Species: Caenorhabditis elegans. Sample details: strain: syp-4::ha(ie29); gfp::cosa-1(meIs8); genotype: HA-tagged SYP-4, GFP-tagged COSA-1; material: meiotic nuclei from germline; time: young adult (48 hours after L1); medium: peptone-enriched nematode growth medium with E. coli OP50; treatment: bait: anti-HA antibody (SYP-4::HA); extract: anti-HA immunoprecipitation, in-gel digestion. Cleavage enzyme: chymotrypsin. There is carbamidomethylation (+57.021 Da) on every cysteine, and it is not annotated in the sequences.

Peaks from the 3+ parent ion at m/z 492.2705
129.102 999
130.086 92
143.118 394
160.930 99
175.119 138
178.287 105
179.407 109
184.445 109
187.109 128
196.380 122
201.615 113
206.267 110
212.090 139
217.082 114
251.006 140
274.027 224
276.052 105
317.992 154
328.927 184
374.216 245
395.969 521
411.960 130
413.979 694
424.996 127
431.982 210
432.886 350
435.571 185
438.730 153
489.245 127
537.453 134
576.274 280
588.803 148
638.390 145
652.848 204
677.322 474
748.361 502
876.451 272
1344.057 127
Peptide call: GIKGDKKATSDQAR, secure
Modifications: none | Molecular formula: C60H107N21O22 | Theoretical neutral mass: 1473.7900 Da | Precursor mass error: -0.2 ppm | Explained intensity: 36% | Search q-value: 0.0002 | Observed mass: 1473.790 Da | Peptide ends: one end was not made by the enzyme | Order not fixed by the main ion series: G1-I2, G4-K6, Q12-A13
Labelled peaks: 143.118 is a2; 175.119 is y1; 374.216 is y3; 435.571 is y12+++; 438.730 is y8++; 489.245 is y4; 576.274 is y5; 588.803 is y11++; 652.848 is y12++; 677.322 is y6; 748.361 is y7; 876.451 is y8